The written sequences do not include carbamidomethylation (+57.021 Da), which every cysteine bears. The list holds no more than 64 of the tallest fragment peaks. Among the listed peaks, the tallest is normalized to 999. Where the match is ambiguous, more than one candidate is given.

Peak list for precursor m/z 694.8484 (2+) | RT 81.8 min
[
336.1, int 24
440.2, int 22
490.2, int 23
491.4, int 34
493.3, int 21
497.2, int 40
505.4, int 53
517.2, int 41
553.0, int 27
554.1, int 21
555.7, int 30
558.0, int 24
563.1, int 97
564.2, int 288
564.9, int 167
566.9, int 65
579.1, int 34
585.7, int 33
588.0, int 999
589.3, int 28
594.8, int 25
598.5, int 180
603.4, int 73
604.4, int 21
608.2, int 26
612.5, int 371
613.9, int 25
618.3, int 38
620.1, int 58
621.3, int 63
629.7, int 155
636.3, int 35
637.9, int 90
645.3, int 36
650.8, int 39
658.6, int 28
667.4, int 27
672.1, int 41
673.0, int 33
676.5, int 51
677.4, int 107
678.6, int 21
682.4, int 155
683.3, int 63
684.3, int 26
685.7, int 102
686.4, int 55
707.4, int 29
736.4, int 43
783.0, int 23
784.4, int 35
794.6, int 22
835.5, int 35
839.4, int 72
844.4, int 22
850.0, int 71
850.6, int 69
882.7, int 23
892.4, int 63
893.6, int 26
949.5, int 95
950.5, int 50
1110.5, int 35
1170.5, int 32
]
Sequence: VDPQGPLKDCIF
Assignment confidence: 99%
Mods: only the fixed ones; Formula: C62H97N15O19S; Calculated mass: 1387.6806 Da; Intensity explained: 43%; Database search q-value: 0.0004; Organism: Homo sapiens; Order not fixed by the main ion series: V1-D2, P3-Q4, P6-L7, D9-C10
Matched peaks: b4 = 440.2, b5 = 497.2, y10(2+) = 588.0, b11(2+) = 612.5, y5 = 682.4, y5 13C = 683.3, p-18(2+) = 685.7, b7 = 707.4, b8 = 835.5, y7 = 892.4, y7 13C = 893.6, y8 = 949.5, b10 = 1110.5

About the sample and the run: Source organism: Homo sapiens. Sample details: method: Orbitrap Fusion Lumos, chymotrypsin digest, CID. The enzyme used for digestion was chymotrypsin. Tandem mass spectra were obtained by CID. Expect fragment mass errors of up to 0.5 m/z.